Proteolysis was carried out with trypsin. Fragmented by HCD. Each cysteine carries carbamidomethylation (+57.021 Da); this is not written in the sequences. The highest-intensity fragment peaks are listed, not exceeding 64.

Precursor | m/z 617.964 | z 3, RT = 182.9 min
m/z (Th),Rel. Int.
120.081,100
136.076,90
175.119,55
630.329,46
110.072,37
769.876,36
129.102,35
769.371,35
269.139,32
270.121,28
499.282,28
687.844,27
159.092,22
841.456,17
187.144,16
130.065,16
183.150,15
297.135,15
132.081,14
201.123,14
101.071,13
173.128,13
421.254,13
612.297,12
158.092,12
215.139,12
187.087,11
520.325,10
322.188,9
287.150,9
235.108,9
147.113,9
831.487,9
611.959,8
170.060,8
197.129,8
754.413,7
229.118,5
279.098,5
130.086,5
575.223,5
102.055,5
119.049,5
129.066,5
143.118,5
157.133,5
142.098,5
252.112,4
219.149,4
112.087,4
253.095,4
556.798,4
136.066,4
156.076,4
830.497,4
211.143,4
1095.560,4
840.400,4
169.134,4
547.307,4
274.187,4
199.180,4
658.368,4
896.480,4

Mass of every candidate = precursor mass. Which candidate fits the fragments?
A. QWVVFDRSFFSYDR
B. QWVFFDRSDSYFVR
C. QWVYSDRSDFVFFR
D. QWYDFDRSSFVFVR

Option: D; peptide: QWYDFDRSSFVFVR.

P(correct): 99%
Annotated peaks:
* 101.07 = a1
* 112.09 = immonium R-NH3
* 120.08 = immonium F
* 136.08 = immonium Y
* 158.09 = y1-NH3
* 159.09 = immonium W
* 175.12 = y1
* 235.11 = int. SF
* 274.19 = y2
* 279.10 = int. YD
* 287.15 = a2
* 297.14 = b2-H2O
* 421.25 = y3
* 499.28 = y8^2
* 520.33 = y4
* 556.80 = y9^2
* 575.22 = b4-H2O
* 611.96 = precursor-H2O^3
* 612.30 = precursor-H2O^3 M+1
* 630.33 = y10^2
* 687.84 = y11^2
* 769.37 = y12^2
* 769.88 = y12^2 M+1
* 841.46 = y7
* 1095.56 = y9-NH3